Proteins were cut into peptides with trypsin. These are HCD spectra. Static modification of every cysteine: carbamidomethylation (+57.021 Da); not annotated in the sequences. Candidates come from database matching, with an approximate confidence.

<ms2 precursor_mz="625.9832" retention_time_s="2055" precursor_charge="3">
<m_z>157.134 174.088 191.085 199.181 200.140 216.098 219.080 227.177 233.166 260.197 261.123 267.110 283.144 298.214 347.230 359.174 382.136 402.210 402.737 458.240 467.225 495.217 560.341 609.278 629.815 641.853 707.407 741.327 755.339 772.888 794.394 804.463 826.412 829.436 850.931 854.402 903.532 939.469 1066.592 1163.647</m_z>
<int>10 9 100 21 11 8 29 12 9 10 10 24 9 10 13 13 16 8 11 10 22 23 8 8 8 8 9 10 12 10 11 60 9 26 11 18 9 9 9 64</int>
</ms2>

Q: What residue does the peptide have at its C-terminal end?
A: That is lysine (K).

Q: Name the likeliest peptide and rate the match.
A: SMIDEHPYVPFNVSIK (0.99)

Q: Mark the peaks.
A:
- y2, 260.197
- y3, 347.230
- y5, 560.341
- y6, 707.407
- y7, 804.463
- y7++, 402.737
- y8, 903.532
- y9, 1066.592
- y10, 1163.647
- y13++, 772.888
- y14++, 829.436
- b2, 219.080
- y11-H2O++, 641.853
- a2, 191.085
- internal PY, 261.123
- internal EH, 267.110
- internal PFN, 359.174
- internal DEH, 382.136
- internal VPFN, 458.240
- internal IDEH, 495.217

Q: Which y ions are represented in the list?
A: y2, y3, y5, y6, y7, y8, y9, y10, y13 and y14.

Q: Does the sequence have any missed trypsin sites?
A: No, none.

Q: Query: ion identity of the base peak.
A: The signal at m/z 191.085 is annotated a2: the first 2 residues (SM), charge 1+, minus CO.